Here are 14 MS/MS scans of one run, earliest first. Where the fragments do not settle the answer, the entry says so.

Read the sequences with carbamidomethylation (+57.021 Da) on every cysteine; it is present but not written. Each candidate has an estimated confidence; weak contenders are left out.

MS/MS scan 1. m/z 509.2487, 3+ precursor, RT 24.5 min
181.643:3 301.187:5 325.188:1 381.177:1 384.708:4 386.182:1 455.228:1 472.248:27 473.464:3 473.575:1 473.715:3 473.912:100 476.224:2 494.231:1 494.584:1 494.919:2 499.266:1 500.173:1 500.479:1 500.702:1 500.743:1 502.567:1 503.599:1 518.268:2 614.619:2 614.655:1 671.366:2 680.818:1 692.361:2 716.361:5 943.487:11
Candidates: unknown

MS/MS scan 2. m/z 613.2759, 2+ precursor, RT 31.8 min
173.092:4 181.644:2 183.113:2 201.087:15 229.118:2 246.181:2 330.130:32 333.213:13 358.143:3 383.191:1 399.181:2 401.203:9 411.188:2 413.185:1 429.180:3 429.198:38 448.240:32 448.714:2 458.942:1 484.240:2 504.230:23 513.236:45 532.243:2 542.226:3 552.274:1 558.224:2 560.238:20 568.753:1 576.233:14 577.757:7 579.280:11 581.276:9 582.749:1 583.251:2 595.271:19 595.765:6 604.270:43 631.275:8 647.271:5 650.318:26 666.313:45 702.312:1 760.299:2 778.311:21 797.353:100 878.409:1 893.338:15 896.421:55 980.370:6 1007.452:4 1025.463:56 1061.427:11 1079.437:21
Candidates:
1) AEEVM[+15.9949]AMDSVK (0.65)
2) AEEVMAM[+15.9949]DSVK (0.35)
The doubt is over which residue is modified.
Fragment assignments (top candidate): 173.092 = a2, 201.087 = b2, 229.118 = int(EV), 246.181 = y2, 330.130 = b3, 333.213 = y3, 399.181 = y7++, 401.203 = a4, 411.188 = b4-H2O, 429.198 = b4, 448.240 = y4, 448.714 = y8++, 504.230 = y9-H2O++, 513.236 = y9++, 558.224 = b5-H2O, 568.753 = y10-H2O++, 576.233 = b5, 577.757 = y10++, 579.280 = y5, 581.276 = p-CH4SO++, 604.270 = p-H2O++, 647.271 = b6, 650.318 = y6, 760.299 = b7-H2O, 778.311 = b7, 797.353 = y7, 878.409 = y8-H2O, 893.338 = b8, 896.421 = y8, 980.370 = b9, 1007.452 = y9-H2O, 1025.463 = y9, 1061.427 = b10-H2O, 1079.437 = b10

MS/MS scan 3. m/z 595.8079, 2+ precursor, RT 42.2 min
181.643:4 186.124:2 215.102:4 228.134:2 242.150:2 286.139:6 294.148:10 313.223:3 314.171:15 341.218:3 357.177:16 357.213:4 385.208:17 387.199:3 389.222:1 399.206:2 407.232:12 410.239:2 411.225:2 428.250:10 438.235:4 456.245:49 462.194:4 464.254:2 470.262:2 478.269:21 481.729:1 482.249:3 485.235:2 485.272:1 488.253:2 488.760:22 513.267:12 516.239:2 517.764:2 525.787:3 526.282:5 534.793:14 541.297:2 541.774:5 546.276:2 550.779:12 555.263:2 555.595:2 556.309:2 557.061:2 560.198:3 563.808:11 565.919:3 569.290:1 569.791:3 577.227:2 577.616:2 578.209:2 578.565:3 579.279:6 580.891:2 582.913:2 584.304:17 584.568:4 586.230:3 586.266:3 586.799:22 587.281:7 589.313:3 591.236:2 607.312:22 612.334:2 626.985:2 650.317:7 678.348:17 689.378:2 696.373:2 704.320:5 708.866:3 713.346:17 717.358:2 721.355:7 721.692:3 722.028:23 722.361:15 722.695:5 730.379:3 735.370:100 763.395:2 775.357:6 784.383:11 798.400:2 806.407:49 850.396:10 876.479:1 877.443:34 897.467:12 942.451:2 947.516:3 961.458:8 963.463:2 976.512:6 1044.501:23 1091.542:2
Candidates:
1) VDVAAGAEAIM[+15.9949]K (0.99)
Calculated mass: 1189.6013 Da
Bonds covered: 11 of 11
Residues whose order the peaks leave open: none
Fragment assignments: 215.102 = b2, 242.150 = int(VAA), 286.139 = int(DVA), 294.148 = y2, 314.171 = b3, 357.177 = int(DVAA), 357.213 = a4, 385.208 = b4, 389.222 = y3-H2O, 407.232 = y3, 428.250 = a5, 438.235 = b5-H2O, 456.245 = b5, 478.269 = y4, 485.272 = a6, 488.760 = y10++, 513.267 = b6, 546.276 = y11++, 556.309 = a7, 563.808 = p-CH4SO++, 584.304 = b7, 586.799 = p-H2O++, 607.312 = y5, 678.348 = y6, 713.346 = b8, 717.358 = y7-H2O, 735.370 = y7, 784.383 = b9, 806.407 = y8, 877.443 = y9, 897.467 = b10, 976.512 = y10, 1044.501 = b11, 1091.542 = y11

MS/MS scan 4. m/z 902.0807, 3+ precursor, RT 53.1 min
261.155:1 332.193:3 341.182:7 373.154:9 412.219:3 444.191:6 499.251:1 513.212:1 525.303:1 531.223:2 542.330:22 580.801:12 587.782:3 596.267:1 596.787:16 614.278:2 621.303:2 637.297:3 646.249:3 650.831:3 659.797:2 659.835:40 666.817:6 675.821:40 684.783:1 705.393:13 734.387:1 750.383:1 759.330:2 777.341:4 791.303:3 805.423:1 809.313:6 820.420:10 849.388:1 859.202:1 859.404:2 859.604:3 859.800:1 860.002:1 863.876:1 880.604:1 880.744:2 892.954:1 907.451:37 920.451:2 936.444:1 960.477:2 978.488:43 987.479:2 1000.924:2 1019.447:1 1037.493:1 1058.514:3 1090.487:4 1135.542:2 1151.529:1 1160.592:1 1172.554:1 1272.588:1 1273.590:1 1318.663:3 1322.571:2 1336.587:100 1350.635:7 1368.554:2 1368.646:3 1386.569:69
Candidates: unidentified

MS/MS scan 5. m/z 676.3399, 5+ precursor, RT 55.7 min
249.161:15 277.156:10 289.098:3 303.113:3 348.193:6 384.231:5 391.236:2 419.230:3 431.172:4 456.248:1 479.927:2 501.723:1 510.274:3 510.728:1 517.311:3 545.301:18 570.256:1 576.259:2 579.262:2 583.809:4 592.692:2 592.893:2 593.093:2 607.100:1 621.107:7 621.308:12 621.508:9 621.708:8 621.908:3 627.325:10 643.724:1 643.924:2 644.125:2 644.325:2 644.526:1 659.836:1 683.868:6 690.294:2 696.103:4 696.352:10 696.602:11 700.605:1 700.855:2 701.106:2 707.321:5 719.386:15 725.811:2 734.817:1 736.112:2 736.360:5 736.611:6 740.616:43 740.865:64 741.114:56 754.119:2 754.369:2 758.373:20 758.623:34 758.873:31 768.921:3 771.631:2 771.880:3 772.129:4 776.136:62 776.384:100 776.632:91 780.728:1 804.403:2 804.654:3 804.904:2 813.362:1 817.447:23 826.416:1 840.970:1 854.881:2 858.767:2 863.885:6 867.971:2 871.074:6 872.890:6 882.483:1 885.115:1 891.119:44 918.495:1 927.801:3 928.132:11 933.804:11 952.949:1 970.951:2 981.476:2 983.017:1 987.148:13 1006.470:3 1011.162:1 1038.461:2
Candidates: none found

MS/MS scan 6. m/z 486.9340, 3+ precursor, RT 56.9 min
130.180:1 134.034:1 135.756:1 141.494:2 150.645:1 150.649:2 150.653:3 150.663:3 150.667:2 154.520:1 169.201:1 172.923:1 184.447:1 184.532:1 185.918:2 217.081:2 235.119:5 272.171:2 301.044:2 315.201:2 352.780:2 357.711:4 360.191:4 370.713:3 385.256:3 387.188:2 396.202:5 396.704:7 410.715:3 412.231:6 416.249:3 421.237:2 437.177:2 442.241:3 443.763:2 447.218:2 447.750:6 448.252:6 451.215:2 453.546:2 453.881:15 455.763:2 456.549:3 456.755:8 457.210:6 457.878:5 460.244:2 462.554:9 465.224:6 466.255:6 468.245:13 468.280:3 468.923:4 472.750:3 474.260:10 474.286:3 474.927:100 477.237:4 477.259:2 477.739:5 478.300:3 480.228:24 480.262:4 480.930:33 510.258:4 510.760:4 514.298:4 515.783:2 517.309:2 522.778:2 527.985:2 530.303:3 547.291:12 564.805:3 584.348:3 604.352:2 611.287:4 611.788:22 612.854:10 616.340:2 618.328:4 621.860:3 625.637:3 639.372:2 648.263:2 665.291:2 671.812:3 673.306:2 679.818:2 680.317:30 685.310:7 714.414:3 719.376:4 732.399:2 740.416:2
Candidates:
1) SEIVPLTTAMTPAK (0.99)
Calculated mass: 1457.7800 Da
Bonds covered: 8 of 13
Residues whose order the peaks leave open: S1-E2, I3-V4, P5-L6, P12-K14
Fragment assignments: 217.081 = b2, 315.201 = y3, 360.191 = y7++, 410.715 = y8++, 416.249 = y4, 480.930 = p-H2O+++, 515.783 = y10++, 547.291 = y5, 612.854 = y12-H2O++, 618.328 = y6, 621.860 = y12++, 639.372 = b6, 719.376 = y7, 740.416 = b7

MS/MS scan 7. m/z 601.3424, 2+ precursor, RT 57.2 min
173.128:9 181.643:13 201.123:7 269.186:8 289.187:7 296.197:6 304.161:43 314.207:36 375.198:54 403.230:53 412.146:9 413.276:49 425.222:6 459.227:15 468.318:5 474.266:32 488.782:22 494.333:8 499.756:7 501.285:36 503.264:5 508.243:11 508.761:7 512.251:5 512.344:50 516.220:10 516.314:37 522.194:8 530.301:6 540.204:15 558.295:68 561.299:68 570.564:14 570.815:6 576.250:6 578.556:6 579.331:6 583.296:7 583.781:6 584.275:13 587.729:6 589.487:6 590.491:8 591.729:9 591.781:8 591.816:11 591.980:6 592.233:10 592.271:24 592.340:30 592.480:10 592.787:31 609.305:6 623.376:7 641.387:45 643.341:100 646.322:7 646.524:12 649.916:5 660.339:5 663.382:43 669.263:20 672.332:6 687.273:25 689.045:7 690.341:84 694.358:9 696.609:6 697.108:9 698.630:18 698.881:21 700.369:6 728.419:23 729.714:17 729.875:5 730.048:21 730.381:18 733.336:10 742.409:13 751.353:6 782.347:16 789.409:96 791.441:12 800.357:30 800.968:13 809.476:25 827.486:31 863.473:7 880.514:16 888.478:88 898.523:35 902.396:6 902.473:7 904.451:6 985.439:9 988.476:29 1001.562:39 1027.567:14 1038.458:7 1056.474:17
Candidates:
1) SLIVVESVAER (0.99)
Calculated mass: 1200.6714 Da
Bonds covered: 9 of 10
Residues whose order the peaks leave open: S1-L2
Fragment assignments: 173.128 = a2, 201.123 = b2, 296.197 = b3-H2O, 304.161 = y2, 314.207 = b3, 375.198 = y3, 413.276 = b4, 474.266 = y4, 494.333 = b5-H2O, 501.285 = y9++, 512.344 = b5, 561.299 = y5, 592.340 = p-H2O++, 623.376 = b6-H2O, 641.387 = b6, 672.332 = y6-H2O, 690.341 = y6, 728.419 = b7, 789.409 = y7, 809.476 = b8-H2O, 827.486 = b8, 880.514 = b9-H2O, 888.478 = y8, 898.523 = b9, 1001.562 = y9, 1027.567 = b10

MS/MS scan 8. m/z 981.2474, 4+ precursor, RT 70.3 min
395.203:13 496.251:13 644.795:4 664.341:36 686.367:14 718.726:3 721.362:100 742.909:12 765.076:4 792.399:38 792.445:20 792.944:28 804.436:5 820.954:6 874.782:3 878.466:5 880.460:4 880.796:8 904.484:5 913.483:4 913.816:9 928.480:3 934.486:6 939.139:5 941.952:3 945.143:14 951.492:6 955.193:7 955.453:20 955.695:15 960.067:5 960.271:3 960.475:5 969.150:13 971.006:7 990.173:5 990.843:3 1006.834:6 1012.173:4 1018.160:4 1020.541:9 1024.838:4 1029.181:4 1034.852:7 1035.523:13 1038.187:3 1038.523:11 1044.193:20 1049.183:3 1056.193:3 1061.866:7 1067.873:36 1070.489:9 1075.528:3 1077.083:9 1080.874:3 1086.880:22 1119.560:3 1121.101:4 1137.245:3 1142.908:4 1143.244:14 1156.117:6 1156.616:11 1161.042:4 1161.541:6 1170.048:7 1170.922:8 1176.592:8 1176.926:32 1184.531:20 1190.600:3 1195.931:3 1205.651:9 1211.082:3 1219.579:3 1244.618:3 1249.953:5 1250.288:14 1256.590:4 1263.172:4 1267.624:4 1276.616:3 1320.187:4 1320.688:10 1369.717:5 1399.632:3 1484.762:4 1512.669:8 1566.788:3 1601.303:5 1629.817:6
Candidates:
1) AKLTGDYLHTSAIIVGDGQVLSAVNDVNDYAGPATGYR (0.99)
Calculated mass: 3920.9545 Da
Bonds covered: 20 of 37
Residues whose order the peaks leave open: A1-I13, G18-Q19, S22-A23, N25-D26, P33-A34, G36-Y37
Fragment assignments: 395.203 = y3, 496.251 = y4, 664.341 = y6, 686.367 = b13++, 721.362 = y7, 742.909 = b14++, 792.399 = y8, 792.445 = b15++, 792.944 = b15++ 13C, 820.954 = b16++, 878.466 = b17++, 880.460 = b26+++, 880.796 = b26+++ 13C, 913.483 = b27+++, 913.816 = b27+++ 13C, 941.952 = y18++, 951.492 = b28+++, 955.453 = y9, 971.006 = b19++, 1020.541 = b20++, 1044.193 = b30+++, 1067.873 = b31+++, 1070.489 = y10, 1077.083 = b21++, 1086.880 = b32+++, 1142.908 = b34+++, 1143.244 = b34+++ 13C, 1156.117 = b23++, 1156.616 = b23++ 13C, 1161.042 = y23-H2O++, 1161.541 = y23-NH3++, 1170.048 = y23++, 1176.592 = b35+++, 1176.926 = b35+++ 13C, 1184.531 = y11, 1205.651 = b24++, 1219.579 = y24++, 1249.953 = b37+++, 1250.288 = b37+++ 13C, 1320.187 = b26++, 1320.688 = b26++ 13C, 1369.717 = b27++, 1512.669 = y14, 1601.303 = b31++, 1629.817 = b32++

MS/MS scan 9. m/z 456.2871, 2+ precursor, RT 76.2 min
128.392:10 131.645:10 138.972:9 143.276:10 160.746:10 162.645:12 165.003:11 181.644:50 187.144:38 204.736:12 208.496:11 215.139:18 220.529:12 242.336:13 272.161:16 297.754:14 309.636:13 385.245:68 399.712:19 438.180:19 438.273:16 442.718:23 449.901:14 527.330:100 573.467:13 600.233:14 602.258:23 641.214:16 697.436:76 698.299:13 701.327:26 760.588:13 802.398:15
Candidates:
1) TLGIAAPLR (0.90)
Calculated mass: 910.5600 Da
Bonds covered: 3 of 8
Residues whose order the peaks leave open: T1-L2, A5-R9
Fragment assignments: 187.144 = a2, 215.139 = b2, 272.161 = b3, 385.245 = b4, 438.273 = b5-H2O, 527.330 = y5, 697.436 = y7

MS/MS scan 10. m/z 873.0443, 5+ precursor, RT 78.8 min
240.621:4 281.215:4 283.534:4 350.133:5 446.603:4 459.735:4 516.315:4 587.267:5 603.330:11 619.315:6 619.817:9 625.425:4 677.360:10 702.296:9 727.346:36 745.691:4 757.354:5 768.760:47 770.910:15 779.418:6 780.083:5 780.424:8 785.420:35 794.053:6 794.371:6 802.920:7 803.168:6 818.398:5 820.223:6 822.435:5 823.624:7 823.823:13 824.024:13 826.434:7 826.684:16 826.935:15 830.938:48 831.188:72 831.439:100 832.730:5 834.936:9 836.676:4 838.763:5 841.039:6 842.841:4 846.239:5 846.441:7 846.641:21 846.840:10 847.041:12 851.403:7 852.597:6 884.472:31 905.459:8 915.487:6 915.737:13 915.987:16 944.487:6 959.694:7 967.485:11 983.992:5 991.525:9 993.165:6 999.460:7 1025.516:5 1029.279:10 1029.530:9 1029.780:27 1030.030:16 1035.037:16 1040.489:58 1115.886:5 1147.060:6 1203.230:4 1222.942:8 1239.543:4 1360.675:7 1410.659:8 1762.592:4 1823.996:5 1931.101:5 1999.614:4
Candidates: no peptide assigned

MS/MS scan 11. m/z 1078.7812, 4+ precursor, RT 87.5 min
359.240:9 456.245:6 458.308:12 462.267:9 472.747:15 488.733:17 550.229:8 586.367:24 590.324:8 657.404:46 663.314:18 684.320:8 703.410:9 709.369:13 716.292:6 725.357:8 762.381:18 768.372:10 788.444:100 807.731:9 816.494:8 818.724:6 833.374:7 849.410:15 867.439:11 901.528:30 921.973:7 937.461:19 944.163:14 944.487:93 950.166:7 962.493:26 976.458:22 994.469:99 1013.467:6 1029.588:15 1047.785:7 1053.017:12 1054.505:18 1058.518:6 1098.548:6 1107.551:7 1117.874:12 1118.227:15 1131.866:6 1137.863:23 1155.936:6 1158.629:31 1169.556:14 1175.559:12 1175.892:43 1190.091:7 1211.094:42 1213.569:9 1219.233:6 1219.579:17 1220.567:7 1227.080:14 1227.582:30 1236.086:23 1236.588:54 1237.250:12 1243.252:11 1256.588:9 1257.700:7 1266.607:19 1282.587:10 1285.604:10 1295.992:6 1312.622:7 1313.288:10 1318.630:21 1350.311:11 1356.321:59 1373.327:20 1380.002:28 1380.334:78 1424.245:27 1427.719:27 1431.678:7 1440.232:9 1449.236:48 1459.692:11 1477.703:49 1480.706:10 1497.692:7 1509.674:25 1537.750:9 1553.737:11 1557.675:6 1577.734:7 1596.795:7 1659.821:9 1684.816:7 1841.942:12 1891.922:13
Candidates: no peptide assigned

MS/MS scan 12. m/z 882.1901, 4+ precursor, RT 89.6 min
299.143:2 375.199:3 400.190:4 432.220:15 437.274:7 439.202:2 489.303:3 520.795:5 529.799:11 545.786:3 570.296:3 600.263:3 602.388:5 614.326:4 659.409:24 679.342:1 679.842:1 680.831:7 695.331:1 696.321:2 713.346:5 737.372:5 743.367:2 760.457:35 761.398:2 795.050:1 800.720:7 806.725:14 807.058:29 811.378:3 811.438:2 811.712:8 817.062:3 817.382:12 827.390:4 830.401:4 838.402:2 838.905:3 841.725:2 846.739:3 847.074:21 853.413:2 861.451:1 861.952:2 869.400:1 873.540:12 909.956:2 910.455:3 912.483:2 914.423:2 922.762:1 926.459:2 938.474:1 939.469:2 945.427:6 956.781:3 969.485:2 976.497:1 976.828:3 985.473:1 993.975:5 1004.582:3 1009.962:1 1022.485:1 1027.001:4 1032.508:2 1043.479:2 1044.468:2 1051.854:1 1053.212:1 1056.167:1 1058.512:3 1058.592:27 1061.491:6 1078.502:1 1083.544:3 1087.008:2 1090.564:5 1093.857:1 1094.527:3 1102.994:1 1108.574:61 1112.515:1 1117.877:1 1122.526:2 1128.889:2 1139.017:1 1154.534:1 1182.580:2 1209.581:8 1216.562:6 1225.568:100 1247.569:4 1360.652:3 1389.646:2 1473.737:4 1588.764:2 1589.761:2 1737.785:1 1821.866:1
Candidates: no peptide assigned

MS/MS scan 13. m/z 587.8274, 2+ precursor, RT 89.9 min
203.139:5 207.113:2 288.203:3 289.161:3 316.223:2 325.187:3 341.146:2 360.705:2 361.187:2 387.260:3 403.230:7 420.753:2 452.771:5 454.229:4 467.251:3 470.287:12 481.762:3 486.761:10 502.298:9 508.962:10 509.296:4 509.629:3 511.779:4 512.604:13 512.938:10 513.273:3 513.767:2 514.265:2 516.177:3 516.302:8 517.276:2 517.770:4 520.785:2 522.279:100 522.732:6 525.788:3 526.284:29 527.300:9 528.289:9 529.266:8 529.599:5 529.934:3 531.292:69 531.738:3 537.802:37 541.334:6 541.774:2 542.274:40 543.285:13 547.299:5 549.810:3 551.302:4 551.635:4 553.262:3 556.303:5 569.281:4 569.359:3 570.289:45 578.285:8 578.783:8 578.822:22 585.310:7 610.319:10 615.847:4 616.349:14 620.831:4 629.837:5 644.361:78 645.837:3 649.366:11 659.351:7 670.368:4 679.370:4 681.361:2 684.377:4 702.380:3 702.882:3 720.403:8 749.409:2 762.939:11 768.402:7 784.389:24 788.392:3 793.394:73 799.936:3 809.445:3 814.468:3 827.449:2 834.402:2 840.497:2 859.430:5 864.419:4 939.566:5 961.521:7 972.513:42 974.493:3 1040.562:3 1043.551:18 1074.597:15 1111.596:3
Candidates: no peptide assigned

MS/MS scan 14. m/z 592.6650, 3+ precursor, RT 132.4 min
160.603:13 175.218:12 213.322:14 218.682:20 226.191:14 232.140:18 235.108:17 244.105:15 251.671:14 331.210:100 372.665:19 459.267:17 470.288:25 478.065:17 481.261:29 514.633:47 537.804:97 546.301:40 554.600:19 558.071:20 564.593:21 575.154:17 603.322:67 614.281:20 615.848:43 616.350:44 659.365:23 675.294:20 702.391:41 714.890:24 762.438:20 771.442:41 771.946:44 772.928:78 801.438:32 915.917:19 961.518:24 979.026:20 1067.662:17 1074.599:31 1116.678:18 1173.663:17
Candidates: no confident match

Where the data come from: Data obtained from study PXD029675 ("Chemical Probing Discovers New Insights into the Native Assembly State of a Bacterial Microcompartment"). Source species: Salmonella enterica subsp. enterica serovar Typhimurium str. LT2. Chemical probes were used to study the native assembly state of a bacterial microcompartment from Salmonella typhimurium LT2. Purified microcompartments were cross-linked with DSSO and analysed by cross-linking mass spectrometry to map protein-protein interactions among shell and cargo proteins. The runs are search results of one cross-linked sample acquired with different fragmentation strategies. Experimental condition: strain: LT2; treatment: DSSO cross-linker. Enzymatic digestion was performed using trypsin. Acquisition: CID on Orbitrap Fusion Lumos.